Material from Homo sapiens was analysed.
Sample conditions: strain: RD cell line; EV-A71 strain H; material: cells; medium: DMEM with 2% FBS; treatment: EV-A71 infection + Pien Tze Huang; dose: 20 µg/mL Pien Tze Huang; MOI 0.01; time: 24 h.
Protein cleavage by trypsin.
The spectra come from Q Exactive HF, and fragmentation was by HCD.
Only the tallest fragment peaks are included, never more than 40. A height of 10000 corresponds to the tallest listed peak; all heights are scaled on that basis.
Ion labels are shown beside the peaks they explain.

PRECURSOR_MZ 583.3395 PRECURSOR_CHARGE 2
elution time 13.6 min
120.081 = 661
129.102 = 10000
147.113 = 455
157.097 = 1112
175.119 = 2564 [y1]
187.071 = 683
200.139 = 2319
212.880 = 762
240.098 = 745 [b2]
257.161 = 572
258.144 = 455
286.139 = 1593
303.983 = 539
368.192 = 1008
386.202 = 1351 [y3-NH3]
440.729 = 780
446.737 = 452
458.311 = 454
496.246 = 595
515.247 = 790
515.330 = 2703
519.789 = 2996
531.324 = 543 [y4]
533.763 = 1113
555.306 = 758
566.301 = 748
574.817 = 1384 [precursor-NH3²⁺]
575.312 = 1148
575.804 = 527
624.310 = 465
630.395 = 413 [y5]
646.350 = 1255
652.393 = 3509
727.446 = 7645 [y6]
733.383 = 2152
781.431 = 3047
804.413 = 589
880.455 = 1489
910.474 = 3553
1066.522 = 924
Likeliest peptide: (-17.03)-QQAKPVKVER
Estimated confidence: firm
PTMs: cyclisation to pyroglutamate on the N-terminus; Precursor mass error: +2.5 ppm; Share of listed intensity explained: 23%; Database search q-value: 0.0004; Protein match: Hepatoma-derived growth factor-related protein 2 (HDGFL2, Q7Z4V5); Protein positions: 440-449; Order not fixed by the main ion series: Q1-Q2, A3-K4, K7-E9
Likely co-fragmented peptide: VGEFSGANKEK, 2+, precursor 583.30. Ions: y1 147.113, b2 157.097, b3 286.139, y6 646.350, y7 733.383, y8 880.455, y10 1066.522